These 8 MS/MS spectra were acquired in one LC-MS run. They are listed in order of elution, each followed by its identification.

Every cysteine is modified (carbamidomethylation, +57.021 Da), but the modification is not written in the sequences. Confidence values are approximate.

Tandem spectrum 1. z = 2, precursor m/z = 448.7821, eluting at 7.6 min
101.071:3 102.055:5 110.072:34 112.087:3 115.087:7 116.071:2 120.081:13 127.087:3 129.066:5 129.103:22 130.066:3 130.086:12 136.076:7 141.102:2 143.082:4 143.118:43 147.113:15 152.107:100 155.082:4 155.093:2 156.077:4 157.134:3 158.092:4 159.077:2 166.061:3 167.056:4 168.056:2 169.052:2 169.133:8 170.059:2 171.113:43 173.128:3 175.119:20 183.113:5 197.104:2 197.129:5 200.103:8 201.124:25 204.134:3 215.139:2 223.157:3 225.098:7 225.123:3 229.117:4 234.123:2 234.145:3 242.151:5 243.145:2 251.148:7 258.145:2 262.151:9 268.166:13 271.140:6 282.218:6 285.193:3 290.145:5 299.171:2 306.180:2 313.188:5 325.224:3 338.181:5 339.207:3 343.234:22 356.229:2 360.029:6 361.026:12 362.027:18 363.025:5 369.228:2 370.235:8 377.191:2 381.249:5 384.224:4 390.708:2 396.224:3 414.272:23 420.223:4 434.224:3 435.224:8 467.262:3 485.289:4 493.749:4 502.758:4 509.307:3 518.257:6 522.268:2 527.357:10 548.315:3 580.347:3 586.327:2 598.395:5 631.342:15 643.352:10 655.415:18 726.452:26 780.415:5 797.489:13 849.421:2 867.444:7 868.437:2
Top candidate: VAAGAIAK(cr)K
Reliability: 99%
Next best: none
Modifications: crotonylation on K8
Theoretical neutral mass: 895.5491 Da
Error: +0.6 ppm
From protein: Chorismate synthase (aroC, P63610)
Position in protein: 135-143
What each peak is: 147.11 -> y1; 343.23 -> y2; 414.27 -> y3; 527.36 -> y4; 598.40 -> y5; 655.42 -> y6; 726.45 -> y7; 797.49 -> y8; 171.11 -> b2; 242.15 -> b3; 299.17 -> b4; 129.10 -> y1-H2O; 130.09 -> y1-NH3; 325.22 -> y2-H2O; 143.12 -> a2; 200.10 -> int AAG; 271.14 -> int AAGA; 313.19 -> int AGAI; 381.25 -> int IAK(cr)

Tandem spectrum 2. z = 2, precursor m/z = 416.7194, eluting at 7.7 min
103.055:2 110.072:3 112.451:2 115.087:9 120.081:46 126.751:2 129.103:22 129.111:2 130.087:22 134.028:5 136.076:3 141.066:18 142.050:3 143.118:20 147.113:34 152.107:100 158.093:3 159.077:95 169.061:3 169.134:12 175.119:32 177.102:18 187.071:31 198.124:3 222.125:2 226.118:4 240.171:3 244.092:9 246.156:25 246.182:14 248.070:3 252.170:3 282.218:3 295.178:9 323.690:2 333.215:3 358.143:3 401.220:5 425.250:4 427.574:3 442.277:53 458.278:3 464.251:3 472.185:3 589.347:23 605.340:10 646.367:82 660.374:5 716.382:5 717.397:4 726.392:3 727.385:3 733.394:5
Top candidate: DAGFK(cr)AR
Reliability: 99%
Next best: none
Modifications: crotonylation on K5
Theoretical neutral mass: 831.4239 Da
Error: +0.4 ppm
From protein: Beta-1,6-galactofuranosyltransferase WbbI (wbbI, P37749)
Position in protein: 13-19
What each peak is: 175.12 -> y1; 246.16 -> y2; 442.28 -> y3; 589.35 -> y4; 295.18 -> y4++; 646.37 -> y5; 323.69 -> y5++; 717.40 -> y6; 187.07 -> b2; 244.09 -> b3; 158.09 -> y1-NH3; 425.25 -> y3-NH3; 169.06 -> b2-H2O; 159.08 -> a2; 401.22 -> int GFK(cr); 120.08 -> imm. F

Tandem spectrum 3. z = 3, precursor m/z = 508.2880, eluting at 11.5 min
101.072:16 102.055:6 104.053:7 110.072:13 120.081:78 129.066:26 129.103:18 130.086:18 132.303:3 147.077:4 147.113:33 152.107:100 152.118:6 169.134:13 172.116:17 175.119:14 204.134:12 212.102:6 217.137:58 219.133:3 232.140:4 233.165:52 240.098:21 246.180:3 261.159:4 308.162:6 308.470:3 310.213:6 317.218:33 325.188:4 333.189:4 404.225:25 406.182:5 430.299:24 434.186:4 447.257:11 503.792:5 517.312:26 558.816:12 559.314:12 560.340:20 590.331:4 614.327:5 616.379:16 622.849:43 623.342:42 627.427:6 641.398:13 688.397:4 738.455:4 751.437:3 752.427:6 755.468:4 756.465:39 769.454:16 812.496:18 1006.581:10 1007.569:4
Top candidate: FIQQGHK(cr)VIATGR
Reliability: 99%
Next best: none
Modifications: crotonylation on K7
Theoretical neutral mass: 1521.8416 Da
Error: +0.4 ppm
From protein: NADP-dependent 3-hydroxy acid dehydrogenase YdfG (ydfG, Q8X505)
Position in protein: 20-32
What each peak is: 175.12 -> y1; 232.14 -> y2; 333.19 -> y3; 404.23 -> y4; 517.31 -> y5; 616.38 -> y6; 812.50 -> y7; 1006.58 -> y9; 503.79 -> y9++; 688.40 -> y12++; 261.16 -> b2; 558.82 -> y10-H2O++; 559.31 -> y10-NH3++; 622.85 -> y11-H2O++; 623.34 -> y11-NH3++; 233.17 -> a2; 101.07 -> imm. Q; 110.07 -> imm. H; 120.08 -> imm. F

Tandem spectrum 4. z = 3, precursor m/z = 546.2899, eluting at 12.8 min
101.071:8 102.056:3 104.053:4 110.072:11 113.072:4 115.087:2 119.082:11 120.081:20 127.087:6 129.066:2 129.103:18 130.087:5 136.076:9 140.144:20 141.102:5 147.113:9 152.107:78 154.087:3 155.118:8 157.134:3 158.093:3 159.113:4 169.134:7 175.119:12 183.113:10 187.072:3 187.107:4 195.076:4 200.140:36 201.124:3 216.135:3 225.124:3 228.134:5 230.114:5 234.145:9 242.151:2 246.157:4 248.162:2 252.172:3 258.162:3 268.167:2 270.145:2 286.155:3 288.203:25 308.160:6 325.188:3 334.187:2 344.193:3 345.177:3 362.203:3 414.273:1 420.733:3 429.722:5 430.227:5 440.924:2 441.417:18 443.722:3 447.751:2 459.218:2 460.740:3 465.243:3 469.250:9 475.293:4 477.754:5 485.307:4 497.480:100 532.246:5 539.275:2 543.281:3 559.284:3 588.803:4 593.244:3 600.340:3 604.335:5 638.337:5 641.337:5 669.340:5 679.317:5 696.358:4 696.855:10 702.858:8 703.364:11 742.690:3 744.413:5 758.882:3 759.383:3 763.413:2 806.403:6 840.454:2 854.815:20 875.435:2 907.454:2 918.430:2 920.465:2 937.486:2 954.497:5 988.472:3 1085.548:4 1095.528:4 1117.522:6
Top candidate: NIQK(cr)MGGHVEIQSK
Reliability: 99%
Next best: none
Modifications: crotonylation on K4
Theoretical neutral mass: 1635.8403 Da
Error: +4.6 ppm
From protein: Chemotaxis protein CheA (cheA, P07363)
Position in protein: 481-494
What each peak is: 147.11 -> y1; 234.15 -> y2; 362.20 -> y3; 475.29 -> y4; 604.34 -> y5; 840.45 -> y7; 420.73 -> y7++; 954.50 -> y9; 477.75 -> y9++; 1085.55 -> y10; 543.28 -> y10++; 641.34 -> y11++; 228.13 -> b2; 638.34 -> b11++; 129.10 -> y1-H2O; 130.09 -> y1-NH3; 216.14 -> y2-H2O; 344.19 -> y3-H2O; 345.18 -> y3-NH3; 937.49 -> y9-NH3; 696.36 -> y12-H2O++; 696.86 -> y12-NH3++; 459.22 -> b8-NH3++; 200.14 -> a2; 101.07 -> imm. Q; 102.06 -> imm. E; 104.05 -> imm. M; 110.07 -> imm. H

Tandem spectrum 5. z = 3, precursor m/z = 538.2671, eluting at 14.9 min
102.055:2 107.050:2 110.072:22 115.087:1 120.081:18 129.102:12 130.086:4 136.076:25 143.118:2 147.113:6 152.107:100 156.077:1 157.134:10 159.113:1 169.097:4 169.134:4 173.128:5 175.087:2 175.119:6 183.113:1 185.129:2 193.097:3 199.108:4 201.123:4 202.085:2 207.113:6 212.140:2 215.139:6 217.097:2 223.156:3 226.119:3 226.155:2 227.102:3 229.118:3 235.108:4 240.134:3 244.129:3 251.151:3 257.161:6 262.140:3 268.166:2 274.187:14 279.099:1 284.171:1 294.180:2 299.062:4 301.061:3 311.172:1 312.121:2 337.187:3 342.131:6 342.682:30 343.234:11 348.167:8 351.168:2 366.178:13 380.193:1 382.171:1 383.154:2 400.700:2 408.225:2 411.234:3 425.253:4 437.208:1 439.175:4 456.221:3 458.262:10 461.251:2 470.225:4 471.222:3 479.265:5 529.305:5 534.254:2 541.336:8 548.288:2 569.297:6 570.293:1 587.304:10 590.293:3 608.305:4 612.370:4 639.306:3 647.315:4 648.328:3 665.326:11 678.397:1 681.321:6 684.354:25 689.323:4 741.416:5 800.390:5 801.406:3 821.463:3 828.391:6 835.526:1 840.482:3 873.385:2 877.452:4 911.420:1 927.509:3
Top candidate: EVHIEGYTPEDK(cr)K
Reliability: 99%
Next best: none
Modifications: crotonylation on K12
Theoretical neutral mass: 1611.7781 Da
Error: +0.9 ppm
From protein: Probable Fe(2+)-trafficking protein (yggX, P0A8P4)
Position in protein: 79-91
What each peak is: 147.11 -> y1; 343.23 -> y2; 458.26 -> y3; 587.30 -> y4; 684.35 -> y5; 342.68 -> y5++; 229.12 -> b2; 366.18 -> b3; 479.27 -> b4; 240.13 -> b4++; 608.31 -> b5; 665.33 -> b6; 828.39 -> b7; 129.10 -> y1-H2O; 130.09 -> y1-NH3; 569.30 -> y4-H2O; 348.17 -> b3-H2O; 461.25 -> b4-H2O; 590.29 -> b5-H2O; 647.32 -> b6-H2O; 911.42 -> b8-H2O; 456.22 -> b8-H2O++; 102.06 -> a1; 201.12 -> a2; 800.39 -> a7; 342.13 -> int PED; 380.19 -> int HIE; 110.07 -> imm. H; 136.08 -> imm. Y

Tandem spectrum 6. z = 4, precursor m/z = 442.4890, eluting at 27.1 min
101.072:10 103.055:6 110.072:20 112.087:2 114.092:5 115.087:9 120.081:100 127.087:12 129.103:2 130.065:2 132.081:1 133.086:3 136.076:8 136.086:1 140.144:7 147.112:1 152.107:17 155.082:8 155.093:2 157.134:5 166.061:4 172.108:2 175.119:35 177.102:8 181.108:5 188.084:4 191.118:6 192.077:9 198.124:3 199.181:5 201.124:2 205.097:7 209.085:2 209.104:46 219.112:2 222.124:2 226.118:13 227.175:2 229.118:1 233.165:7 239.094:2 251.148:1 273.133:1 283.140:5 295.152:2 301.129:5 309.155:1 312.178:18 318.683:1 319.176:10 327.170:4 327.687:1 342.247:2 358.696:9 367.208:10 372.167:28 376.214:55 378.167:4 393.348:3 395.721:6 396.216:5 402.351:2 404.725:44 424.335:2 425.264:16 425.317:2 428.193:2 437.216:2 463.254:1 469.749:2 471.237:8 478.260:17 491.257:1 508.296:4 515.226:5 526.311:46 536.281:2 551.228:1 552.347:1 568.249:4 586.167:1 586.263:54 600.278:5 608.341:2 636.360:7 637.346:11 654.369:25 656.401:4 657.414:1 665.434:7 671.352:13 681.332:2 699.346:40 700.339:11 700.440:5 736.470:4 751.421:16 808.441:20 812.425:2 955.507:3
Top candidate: AHYVDIIFGPQTLHR
Reliability: 99%
Next best: none
Modifications: none
Theoretical neutral mass: 1765.9264 Da
Error: +0.3 ppm
From protein: tRNA-2-methylthio-N(6)-dimethylallyladenosine synthase (miaB, P0AEI3)
Position in protein: 96-110
What each peak is: 175.12 -> y1; 312.18 -> y2; 425.26 -> y3; 526.31 -> y4; 654.37 -> y5; 327.69 -> y5++; 751.42 -> y6; 376.21 -> y6++; 251.15 -> y6+++; 808.44 -> y7; 404.73 -> y7++; 955.51 -> y8; 478.26 -> y8++; 319.18 -> y8+++; 209.10 -> b2; 372.17 -> b3; 471.24 -> b4; 586.26 -> b5; 699.35 -> b6; 812.43 -> b7; 295.15 -> y2-NH3; 508.30 -> y4-H2O; 636.36 -> y5-H2O; 637.35 -> y5-NH3; 318.68 -> y5-H2O++; 367.21 -> y6-H2O++; 395.72 -> y7-H2O++; 396.22 -> y7-NH3++; 469.75 -> y8-NH3++; 568.25 -> b5-H2O; 681.33 -> b6-H2O; 181.11 -> a2; 671.35 -> a6; 127.09 -> int GP-CO; 155.08 -> int GP; 177.10 -> int FG-CO; 198.12 -> int PQ-CO; 199.18 -> int II-CO; 201.12 -> int DI-CO; 205.10 -> int FG; 226.12 -> int PQ; 227.18 -> int II; 229.12 -> int DI; 273.13 -> int HY-CO; 283.14 -> int GPQ; 301.13 -> int HY; 378.17 -> int YVD; 515.23 -> int HYVD; 101.07 -> imm. Q; 110.07 -> imm. H; 112.09 -> imm. R-NH3; 120.08 -> imm. F; 136.08 -> imm. Y

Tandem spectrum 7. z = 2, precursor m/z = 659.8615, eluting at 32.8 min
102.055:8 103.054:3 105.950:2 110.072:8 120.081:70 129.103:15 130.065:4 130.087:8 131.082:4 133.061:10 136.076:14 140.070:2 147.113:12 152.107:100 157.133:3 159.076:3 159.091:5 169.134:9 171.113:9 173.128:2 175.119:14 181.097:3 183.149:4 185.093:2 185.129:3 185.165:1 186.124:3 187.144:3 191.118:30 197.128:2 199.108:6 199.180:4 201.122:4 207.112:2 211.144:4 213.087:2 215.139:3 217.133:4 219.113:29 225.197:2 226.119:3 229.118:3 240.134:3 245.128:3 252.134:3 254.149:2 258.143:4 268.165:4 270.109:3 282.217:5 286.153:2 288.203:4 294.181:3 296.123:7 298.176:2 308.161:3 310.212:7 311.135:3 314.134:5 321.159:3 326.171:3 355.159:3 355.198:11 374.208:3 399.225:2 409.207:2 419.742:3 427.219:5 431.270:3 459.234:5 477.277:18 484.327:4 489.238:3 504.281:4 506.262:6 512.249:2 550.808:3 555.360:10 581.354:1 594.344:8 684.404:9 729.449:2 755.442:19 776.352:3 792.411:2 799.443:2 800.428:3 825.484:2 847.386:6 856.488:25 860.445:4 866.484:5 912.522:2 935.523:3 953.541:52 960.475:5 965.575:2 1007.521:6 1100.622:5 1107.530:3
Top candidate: AFFPTAEAK(cr)LR
Reliability: 99%
Next best: none
Modifications: crotonylation on K9
Theoretical neutral mass: 1317.7081 Da
Error: +0.2 ppm
From protein: Protease 3 (ptrA, Q8X6M8)
Position in protein: 834-844
What each peak is: 175.12 -> y1; 288.20 -> y2; 484.33 -> y3; 555.36 -> y4; 684.40 -> y5; 755.44 -> y6; 856.49 -> y7; 953.54 -> y8; 477.28 -> y8++; 550.81 -> y9++; 219.11 -> b2; 419.74 -> y7-H2O++; 935.52 -> y8-H2O; 191.12 -> a2; 102.06 -> imm. E; 120.08 -> imm. F

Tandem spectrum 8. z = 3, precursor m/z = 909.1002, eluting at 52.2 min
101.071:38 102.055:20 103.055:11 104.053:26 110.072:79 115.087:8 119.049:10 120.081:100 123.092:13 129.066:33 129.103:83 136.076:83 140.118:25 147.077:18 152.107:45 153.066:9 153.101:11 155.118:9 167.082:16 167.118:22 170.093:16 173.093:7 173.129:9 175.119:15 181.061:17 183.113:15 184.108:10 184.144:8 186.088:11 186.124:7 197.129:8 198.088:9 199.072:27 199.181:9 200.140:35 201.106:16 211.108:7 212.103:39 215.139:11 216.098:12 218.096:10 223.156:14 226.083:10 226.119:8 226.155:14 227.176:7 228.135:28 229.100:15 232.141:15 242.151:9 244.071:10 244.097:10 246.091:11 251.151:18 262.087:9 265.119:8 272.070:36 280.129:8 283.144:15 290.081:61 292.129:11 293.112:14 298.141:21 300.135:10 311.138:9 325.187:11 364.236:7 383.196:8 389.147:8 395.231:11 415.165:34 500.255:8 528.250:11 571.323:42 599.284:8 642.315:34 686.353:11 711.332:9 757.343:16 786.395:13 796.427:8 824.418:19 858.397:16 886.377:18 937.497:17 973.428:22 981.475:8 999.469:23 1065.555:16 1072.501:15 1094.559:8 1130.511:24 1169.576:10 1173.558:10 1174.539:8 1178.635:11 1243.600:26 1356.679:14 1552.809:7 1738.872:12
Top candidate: ECVPMADLAGEK(cr)LLMLEDGHCLR
Reliability: 99%
Next best: none
Modifications: crotonylation on K12
Theoretical neutral mass: 2724.2744 Da
Error: +1.6 ppm
From protein: Hydrogen peroxide-inducible genes activator (oxyR, P0ACQ6)
Position in protein: 179-201
What each peak is: 175.12 -> y1; 642.32 -> y5; 757.34 -> y6; 886.38 -> y7; 999.47 -> y8; 1130.51 -> y9; 1243.60 -> y10; 1356.68 -> y11; 1552.81 -> y12; 1738.87 -> y14; 290.08 -> b2; 389.15 -> b3; 272.07 -> b2-H2O; 102.06 -> a1; 262.09 -> a2; 242.15 -> int LAG; 383.20 -> int GEK(cr); 415.17 -> int PMAD; 528.25 -> int PMADL; 599.28 -> int PMADLA; 104.05 -> imm. M; 110.07 -> imm. H

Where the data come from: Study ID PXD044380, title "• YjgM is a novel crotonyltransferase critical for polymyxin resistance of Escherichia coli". Origin (species): Escherichia coli. Digested with trypsin. How were the spectra acquired? On Q Exactive, using HCD.